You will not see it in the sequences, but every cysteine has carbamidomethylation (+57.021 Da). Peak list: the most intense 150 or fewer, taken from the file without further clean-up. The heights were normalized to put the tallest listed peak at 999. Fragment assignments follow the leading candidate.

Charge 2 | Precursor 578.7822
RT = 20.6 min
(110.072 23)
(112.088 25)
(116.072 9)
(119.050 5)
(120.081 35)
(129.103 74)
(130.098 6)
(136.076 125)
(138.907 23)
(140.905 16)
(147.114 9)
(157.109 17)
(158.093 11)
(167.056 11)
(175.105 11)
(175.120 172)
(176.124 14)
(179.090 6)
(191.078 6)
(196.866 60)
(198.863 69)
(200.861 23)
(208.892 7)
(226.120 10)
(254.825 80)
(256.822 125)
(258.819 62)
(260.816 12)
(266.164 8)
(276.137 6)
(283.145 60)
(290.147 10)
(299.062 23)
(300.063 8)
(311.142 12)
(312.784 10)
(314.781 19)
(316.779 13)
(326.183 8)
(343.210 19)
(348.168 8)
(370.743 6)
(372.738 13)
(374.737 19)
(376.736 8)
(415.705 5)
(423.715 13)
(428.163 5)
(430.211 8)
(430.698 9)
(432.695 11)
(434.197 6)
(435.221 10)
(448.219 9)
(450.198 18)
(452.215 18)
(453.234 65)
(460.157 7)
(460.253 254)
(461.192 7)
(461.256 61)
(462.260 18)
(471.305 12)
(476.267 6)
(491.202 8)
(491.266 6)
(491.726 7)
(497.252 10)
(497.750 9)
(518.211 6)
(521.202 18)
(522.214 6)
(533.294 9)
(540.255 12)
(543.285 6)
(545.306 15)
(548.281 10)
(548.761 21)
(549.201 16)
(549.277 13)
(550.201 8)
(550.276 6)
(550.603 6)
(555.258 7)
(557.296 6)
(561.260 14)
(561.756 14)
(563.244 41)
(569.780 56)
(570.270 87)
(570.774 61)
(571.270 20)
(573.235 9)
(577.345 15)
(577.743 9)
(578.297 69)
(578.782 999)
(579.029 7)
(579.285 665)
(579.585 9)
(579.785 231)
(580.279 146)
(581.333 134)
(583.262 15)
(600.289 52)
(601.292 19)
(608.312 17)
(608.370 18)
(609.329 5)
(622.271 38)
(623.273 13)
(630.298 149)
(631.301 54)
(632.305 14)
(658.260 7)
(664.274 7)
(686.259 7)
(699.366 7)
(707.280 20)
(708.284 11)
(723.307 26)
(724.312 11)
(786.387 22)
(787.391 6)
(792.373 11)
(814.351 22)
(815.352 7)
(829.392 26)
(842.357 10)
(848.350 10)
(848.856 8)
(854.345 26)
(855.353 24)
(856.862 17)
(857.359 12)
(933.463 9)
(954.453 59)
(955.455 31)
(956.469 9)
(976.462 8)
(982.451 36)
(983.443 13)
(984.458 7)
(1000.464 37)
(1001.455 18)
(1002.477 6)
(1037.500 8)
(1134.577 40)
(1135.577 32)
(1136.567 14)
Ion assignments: 175.120 y1+, 343.210 y3+, 471.305 y4+, 608.370 y5+, 423.715 y7++, 497.252 y8++, 311.142 b2+, 549.201 b4+, 686.259 b5+, 814.351 b6+, 982.451 b8+, 491.726 b8++, 157.109 y1-H2O+, 158.093 y1-NH3+, 326.183 y3-NH3+, 829.392 y7-NH3+, 976.462 y8-NH3+, 283.145 a2+, 521.202 a4+, 658.260 a5+, 954.453 a8+, 569.780 precursor-H2O++, 570.270 precursor-NH3++, 578.782 precursor++, 110.072 H immonium, 112.088 R-NH3 immonium, 120.081 F immonium, 136.076 Y immonium, 176.124 y1+ iso1, 497.750 y8++ iso1, 550.201 b4+ iso1, 570.774 precursor-NH3++ iso1, 571.270 precursor-NH3++ iso2, 579.285 precursor++ iso1, 579.785 precursor++ iso2, 815.352 b6+ iso1, 955.455 a8+ iso1
Peptide: YFSEHKPAR, carrying a sodium ion in place of a proton (+21.982 Da) at an undetermined site
Posterior probability: 90%
Other possibilities: none
Source protein: Isoleucine biosynthesis protein (MMD1, A0A1D8PDX5) | Residues: 120-128 | Protein's organism: Candida albicans

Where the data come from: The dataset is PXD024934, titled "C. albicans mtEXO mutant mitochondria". The analysed material came from Candida albicans. Digestion enzyme: trypsin. MS instrument: LTQ Orbitrap Elite | fragmentation: HCD.